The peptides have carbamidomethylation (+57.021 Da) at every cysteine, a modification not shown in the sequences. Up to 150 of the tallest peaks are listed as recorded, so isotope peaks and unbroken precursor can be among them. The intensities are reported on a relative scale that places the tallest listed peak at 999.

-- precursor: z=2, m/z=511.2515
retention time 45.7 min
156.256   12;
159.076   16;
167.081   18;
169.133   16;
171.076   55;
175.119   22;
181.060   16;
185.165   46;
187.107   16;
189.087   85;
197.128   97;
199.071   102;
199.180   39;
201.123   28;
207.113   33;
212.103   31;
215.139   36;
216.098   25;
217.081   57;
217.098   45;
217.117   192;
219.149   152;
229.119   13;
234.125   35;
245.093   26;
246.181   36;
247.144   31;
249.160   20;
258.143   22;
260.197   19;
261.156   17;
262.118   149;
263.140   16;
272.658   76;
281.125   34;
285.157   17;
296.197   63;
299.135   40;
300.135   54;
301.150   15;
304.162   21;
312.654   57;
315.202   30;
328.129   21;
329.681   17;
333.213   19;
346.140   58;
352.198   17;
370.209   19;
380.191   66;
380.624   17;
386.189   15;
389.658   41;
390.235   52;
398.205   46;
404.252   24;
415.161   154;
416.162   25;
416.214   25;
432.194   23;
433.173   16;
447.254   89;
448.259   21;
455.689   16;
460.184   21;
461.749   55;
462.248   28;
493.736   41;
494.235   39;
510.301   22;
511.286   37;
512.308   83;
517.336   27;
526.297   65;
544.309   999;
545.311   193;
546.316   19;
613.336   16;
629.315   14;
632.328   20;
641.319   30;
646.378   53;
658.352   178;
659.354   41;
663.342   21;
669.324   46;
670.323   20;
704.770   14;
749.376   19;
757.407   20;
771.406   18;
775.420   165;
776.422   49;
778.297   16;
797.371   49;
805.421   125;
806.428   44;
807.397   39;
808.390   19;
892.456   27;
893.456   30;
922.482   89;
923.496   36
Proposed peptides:
1. ESFNPGGSVK	0.99
Modified residues: none
Chemical formula: C44H68N12O16
Theoretical neutral mass: 1020.4876 Da
Matched intensity: 50%
Cleavages seen: 8 of 9
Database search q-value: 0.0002
Protein match: Cysteine synthase (cysM, O67507)
Termini: one end was not made by the enzyme
Order not fixed by the main ion series: V9-K10
Ions assigned: 246.18 y2+, 333.21 y3+, 390.24 y4+, 447.25 y5+, 544.31 y6+, 272.66 y6++, 658.35 y7+, 329.68 y7++, 805.42 y8+, 892.46 y9+, 217.08 b2+, 315.20 y3-H2O+, 526.30 y6-H2O+, 641.32 y7-NH3+, 199.07 b2-H2O+, 346.14 b3-H2O+, 460.18 b4-H2O+, 189.09 a2+, 187.11 int. SV, 212.10 int. NP, 234.13 int. FN-CO, 262.12 int. FN, 299.14 int. PGGS, 301.15 int. GGSV, 398.21 int. PGGSV, 448.26 y5+ isotope, 545.31 y6+ isotope, 546.32 y6+ 2nd isotope, 659.35 y7+ isotope, 806.43 y8+ isotope, 893.46 y9+ isotope

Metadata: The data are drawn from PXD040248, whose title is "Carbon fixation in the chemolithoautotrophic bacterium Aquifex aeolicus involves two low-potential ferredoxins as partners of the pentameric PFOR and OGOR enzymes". Material from Aquifex aeolicus was analysed. Recorded for this sample: strain: VF5; material: cells; medium: SME mineral medium with thiosulfate under H2/CO2; time: late exponential phase; extract: total protein extract (5% SDS), S-Trap digestion. The protein sample was treated with trypsin for digestion. Measured on Q Exactive (HCD).